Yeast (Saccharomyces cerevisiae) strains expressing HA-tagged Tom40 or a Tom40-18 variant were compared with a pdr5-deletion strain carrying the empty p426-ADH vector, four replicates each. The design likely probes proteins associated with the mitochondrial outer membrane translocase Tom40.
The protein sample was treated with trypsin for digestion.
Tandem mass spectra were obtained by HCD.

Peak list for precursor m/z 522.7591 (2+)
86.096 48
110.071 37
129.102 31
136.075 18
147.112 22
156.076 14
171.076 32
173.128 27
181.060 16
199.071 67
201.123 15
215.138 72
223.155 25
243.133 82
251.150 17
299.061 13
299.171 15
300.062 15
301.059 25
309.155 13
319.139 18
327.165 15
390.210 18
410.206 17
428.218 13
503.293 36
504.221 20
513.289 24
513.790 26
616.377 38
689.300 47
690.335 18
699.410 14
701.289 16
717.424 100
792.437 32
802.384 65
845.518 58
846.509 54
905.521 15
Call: LELGQGQYH [99%]
Mods: none | Elemental formula: C46H69N13O15 | Theoretical neutral mass: 1043.5036 Da | Share of listed intensity explained: 35% | Cleavages seen: 5 of 8 | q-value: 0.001 | Residues whose order the peaks leave open: L1-E2, G4-Q5, G6-Q7
Assignments: {"243.133": "b2", "215.138": "a2", "802.384": "y7", "86.096": "imm(L/I)", "689.300": "y6", "110.071": "imm(H)", "504.221": "y4", "136.075": "imm(Y)", "319.139": "y2", "299.171": "internal LGQ", "156.076": "y1"}